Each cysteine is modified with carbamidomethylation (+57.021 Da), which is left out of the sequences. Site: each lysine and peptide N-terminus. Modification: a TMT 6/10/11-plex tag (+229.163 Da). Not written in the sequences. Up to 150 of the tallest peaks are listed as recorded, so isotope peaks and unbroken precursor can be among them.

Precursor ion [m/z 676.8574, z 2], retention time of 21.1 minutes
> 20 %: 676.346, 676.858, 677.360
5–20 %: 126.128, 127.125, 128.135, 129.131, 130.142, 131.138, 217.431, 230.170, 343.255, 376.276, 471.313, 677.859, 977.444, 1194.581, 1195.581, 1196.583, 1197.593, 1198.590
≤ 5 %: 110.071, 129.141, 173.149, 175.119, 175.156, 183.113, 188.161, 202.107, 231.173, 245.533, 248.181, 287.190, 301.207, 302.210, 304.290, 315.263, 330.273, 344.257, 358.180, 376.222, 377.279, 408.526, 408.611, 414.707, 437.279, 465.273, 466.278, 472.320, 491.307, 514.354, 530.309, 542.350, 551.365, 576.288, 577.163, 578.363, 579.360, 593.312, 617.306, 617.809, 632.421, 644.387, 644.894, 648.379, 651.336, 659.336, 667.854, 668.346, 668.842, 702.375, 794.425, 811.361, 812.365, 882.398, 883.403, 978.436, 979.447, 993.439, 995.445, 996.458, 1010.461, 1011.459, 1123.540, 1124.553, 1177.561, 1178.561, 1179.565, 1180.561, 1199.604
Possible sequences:
- LQACCDK - secure, 99%
Modified residues: only the fixed ones | Theoretical neutral mass: 1351.6994 Da | Mass error: +0.6 ppm | Matched intensity: 74% | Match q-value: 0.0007 | Source protein: Albumin (Alb, P02770) | Position in protein: 299-305 | Precursor neutral mass: 1351.700 Da
Matched peaks:
- 676.858: prec^2+
- 677.360: prec^2+ isotope
- 128.135: reporter ion
- 230.170: intact tag
- 127.125: reporter ion
- 126.128: reporter ion
- 129.131: reporter ion
- 131.138: reporter ion
- 130.142: reporter ion
- 677.859: prec^2+ 2nd isotope
- 376.276: y1
- 977.444: b6
- 343.255: b1
- 471.313: b2
- 1010.461: y6
- 882.398: y5
- 811.361: y4
- 315.263: a1
- 542.350: b3
- 377.279: y1 isotope
- 993.439: y6-NH3
- 668.346: prec-NH3^2+
- 1011.459: y6 isotope
- 883.403: y5 isotope
- 651.336: y3
- 702.375: b4
- 231.173: intact tag isotope
- 668.842: prec-NH3^2+ isotope
- 491.307: y2
- 812.365: y4 isotope
- 667.854: prec-H2O^2+
- 344.257: b1 isotope
- 472.320: b2 isotope
- 514.354: a3
- 129.141: reporter ion

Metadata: Species of origin: Rattus norvegicus. Sample conditions: material: adenohypophysis; multiplexed conditions: negative control and GnRH (gonadorelin) treated. Proteolysis was carried out with trypsin. Fragmentation by HCD; spectra measured on Q Exactive HF.